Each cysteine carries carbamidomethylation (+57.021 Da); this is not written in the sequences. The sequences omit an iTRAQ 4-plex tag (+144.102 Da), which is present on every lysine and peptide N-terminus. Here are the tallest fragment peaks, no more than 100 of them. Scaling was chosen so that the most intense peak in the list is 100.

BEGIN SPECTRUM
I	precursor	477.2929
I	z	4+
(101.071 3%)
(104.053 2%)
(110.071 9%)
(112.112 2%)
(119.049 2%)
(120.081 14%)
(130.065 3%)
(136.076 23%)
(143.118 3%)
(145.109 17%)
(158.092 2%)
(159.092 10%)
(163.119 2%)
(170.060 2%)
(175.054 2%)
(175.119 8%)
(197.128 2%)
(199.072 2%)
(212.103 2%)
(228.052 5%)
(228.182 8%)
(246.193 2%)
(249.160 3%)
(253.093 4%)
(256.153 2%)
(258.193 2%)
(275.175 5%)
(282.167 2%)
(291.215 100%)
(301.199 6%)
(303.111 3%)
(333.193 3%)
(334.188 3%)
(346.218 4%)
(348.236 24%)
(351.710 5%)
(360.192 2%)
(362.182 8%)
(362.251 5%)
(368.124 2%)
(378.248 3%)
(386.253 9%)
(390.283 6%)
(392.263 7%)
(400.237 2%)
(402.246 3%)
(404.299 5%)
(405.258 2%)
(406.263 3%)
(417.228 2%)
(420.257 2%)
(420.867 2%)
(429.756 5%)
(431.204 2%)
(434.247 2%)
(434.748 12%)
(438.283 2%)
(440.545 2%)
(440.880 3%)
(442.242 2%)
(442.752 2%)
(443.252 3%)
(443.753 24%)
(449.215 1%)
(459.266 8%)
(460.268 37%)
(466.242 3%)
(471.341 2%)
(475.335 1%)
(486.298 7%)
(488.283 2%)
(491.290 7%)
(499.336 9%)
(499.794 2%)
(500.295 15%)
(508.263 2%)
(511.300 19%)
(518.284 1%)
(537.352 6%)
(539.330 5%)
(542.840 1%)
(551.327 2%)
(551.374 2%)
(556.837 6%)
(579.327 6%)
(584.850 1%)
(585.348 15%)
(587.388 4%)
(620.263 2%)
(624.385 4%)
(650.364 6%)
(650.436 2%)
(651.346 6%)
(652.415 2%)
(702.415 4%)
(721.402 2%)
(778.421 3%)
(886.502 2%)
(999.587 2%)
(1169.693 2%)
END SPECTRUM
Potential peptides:
#1 GNKNPSLLGILYGK: 0.99
Elemental formula: C79[13C]9H148N21[15N]3O22
Bonds covered: 10 of 13
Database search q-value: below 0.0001
From protein: 1-acyl-sn-glycerol-3-phosphate acyltransferase gamma (Agpat3, Q9D517)
Protein positions: 234-247
Taxon: Mus musculus
Precursor neutral mass: 1905.142 Da
Order not shown by the fragments: G1-N4
Annotation:
Imm-Y	136.076
intact tag	145.109
int NP	212.103
y3++	256.153
y1	291.215
y2	348.236
b4++	351.710
b5++	400.237
b6-H2O++	434.748
b6++	443.753
b7-H2O++	491.290
b7++	500.295
y3	511.300
b8++	556.837
b9++	585.348
y4	624.385
b4	702.415
b6	886.502
b7	999.587
b9	1169.693

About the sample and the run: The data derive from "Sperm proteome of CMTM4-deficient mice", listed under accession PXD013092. organism=Mus musculus. Digestion protease: trypsin. Acquisition was done on Q Exactive.